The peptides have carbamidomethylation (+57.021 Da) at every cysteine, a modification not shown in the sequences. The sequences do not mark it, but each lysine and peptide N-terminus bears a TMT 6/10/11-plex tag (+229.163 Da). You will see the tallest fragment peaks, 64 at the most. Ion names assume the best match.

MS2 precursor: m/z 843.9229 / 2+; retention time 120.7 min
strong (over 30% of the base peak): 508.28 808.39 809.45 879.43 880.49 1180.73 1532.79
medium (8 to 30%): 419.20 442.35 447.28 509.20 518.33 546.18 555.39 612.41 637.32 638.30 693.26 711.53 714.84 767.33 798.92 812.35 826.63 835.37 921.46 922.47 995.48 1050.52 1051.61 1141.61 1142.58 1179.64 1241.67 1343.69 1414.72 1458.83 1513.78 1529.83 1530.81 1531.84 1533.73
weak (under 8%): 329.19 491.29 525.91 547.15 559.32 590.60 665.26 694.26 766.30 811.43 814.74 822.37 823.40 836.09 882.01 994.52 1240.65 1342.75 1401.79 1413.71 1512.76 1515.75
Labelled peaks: 508.28 [y(4)] | 637.32 [y(5) +E] | 766.30 [y(6) +E] | 879.43 [y(7) +I] | 994.52 [y(8) +D] | 1141.61 [y(9) +F] | 1240.65 [y(10) +V] | 447.28 [b(2) +GC] | 546.18 [b(3) +V] | 693.26 [b(4) +F] | 808.39 [b(5) +D] | 921.46 [b(6) +I] | 1050.52 [b(7) +E] | 1179.64 [b(8) +E] | 1342.75 [b(9) +Y] | 1413.71 [b(10) +A] | 1512.76 [b(11) +V] | 491.29 [y(4)-17] | 419.20 [a(2)] | 518.33 [a(3)] | 665.26 [a(4)] | 509.20 [y(4) iso1] | 638.30 [y(5) iso1] | 694.26 [b(4) iso1]
Peptide candidates:
#1 GCVFDIEEYAVR [0.99]
Modifications: only the fixed ones
Molecular formula: C72[13C]4H116N17[15N]O23S
Calculated mass: 1685.8286 Da
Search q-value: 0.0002
Protein: 4-hydroxyphenylacetate decarboxylase-activating enzyme fusion protein (PAPYR_2001, A0ABQ8UUK9)
Residues: 840-851
Protein's organism: Paratrimastix pyriformis
Precursor neutral mass: 1685.831 Da
Order not shown by the fragments: G1-C2

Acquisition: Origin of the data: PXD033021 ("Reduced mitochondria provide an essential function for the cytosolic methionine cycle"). The specimen is from Paratrimastix pyriformis. Digestion: trypsin. Fragmentation by CID; spectra measured on Orbitrap Fusion. Low-resolution MS/MS; allow 0.5 m/z on fragment masses.